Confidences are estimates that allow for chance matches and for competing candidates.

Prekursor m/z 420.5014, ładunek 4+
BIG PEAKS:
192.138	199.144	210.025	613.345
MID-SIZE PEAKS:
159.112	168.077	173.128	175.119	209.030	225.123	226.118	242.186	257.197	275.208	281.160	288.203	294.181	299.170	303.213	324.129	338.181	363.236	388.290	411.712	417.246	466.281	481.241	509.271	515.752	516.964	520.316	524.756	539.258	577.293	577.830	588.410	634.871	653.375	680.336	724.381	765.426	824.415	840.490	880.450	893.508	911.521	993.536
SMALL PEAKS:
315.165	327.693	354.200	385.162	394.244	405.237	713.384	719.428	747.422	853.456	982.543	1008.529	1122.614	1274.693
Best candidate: IQGLLDKADHSLLKK, 99%
Modifications: none; Error: -0.7 ppm; Share of listed intensity explained: 21%; Cleavages seen: 10 of 14; Measured neutral mass: 1677.976 Da; Order not shown by the fragments: I1-Q2, S11-L12
Identified fragments: y2+ = 275.208; y3+ = 388.290; y5+ = 588.410; y6++ = 363.236; y7+ = 840.490; y8+ = 911.521; y9++ = 520.316; y10++ = 577.830; y13++ = 719.428; b3+ = 299.170; y2-H2O+ = 257.197; y8-H2O+ = 893.508; b2-NH3+ = 225.123; b3-H2O+ = 281.160; b4-H2O+ = 394.244; b12-NH3+ = 1274.693

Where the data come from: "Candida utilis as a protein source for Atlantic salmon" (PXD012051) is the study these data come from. This sample is of Salmo salar origin. The sample: material: blood plasma. Digestion enzyme: trypsin. Data acquired on Q Exactive.